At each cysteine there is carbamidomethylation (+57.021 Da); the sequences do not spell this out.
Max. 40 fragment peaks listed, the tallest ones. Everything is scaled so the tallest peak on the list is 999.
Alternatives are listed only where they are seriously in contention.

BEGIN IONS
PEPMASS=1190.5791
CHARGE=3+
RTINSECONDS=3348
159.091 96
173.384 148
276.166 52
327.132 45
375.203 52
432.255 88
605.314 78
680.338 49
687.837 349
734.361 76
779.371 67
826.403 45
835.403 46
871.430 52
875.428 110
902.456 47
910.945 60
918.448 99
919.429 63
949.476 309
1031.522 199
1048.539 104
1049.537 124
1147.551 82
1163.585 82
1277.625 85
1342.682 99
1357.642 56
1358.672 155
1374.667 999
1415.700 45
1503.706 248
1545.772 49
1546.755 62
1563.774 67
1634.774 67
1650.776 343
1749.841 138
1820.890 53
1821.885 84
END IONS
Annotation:
276.17  y2
432.26  y4
779.37  y6
949.48  y8
1048.54  y9
1163.59  y10
1374.67  y12
687.84  y12^2
1503.71  y13
1650.78  y14
875.43  y15^2
910.95  y16^2
375.20  b3
605.31  b5
734.36  b6
835.40  b7
1049.54  b9
1563.77  b14
1749.84  b15
1820.89  b16
1357.64  y12-NH3
918.45  b8-H2O
919.43  b8-NH3
1031.52  b9-H2O
1545.77  b14-H2O
1546.76  b14-NH3
327.13  int PND
159.09  Imm-W
1821.89  b16+i
Proposed peptide: LFNMVETTILDGTQWAVFEPNDVGLW[+31.9898]EGVTR
Confidence: 85%
Theoretical neutral mass: 3568.7184 Da
Error: -0.8 ppm
Backbone bonds with an ion: 17 of 30
Protein match: Phage tail sheath protein (FEAC_28460, A0A0D8FR14)
Residues: 421-451
Organism: Ferrimicrobium acidiphilum
Neutral mass: 3568.715 Da

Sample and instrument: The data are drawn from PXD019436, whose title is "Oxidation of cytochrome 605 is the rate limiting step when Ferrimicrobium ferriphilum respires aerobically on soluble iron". The sample under study is from Ferrimicrobium acidiphilum DSM 19497. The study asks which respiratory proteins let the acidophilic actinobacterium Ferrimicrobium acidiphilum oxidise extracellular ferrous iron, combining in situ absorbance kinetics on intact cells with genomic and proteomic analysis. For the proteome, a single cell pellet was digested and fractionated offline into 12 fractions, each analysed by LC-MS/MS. The sample: strain: DSM 19497; material: cells. Protease: trypsin. Acquired on Orbitrap Fusion with HCD.